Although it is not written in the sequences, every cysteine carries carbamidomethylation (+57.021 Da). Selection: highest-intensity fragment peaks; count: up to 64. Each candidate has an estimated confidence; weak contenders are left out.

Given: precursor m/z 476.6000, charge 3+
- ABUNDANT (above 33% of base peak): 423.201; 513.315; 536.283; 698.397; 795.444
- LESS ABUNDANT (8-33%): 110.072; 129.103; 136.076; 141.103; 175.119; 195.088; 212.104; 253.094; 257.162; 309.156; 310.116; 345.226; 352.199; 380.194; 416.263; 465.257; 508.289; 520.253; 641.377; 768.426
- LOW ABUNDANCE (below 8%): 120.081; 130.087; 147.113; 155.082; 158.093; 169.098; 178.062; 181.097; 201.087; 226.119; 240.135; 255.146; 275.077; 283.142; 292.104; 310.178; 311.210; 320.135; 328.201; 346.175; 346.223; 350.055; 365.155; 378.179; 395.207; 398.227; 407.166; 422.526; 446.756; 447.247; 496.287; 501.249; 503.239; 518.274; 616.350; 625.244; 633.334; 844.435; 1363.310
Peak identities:
110.07,immonium H
141.10,int AP-28
155.08,int PG
158.09,y1-17
169.10,int AP
175.12,y1
195.09,b2
212.10,b4^2+
226.12,int GAP
240.14,int APA
253.09,int HD
257.16,y5^2+
283.14,int PGGA
292.10,b3-18
309.16,int PPGG
310.12,b3
328.20,y3-17
345.23,y3
380.19,int PPGGA
395.21,a4
398.23,y9^2+
416.26,y4
423.20,b4
446.76,y10^2+
496.29,y5-17
508.29,a5
513.32,y5
518.27,b5-18
536.28,b5
633.33,b6
641.38,y7
698.40,y8
795.44,y9
844.44,b9
Best hit: GHDLLPPGGAPAGLR [90%]
Calculated mass: 1426.7681 Da | Error: +7.0 ppm | Matched intensity: 75% | Neutral mass: 1426.778 Da

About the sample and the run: Organism: Homo sapiens. Fragmented by HCD.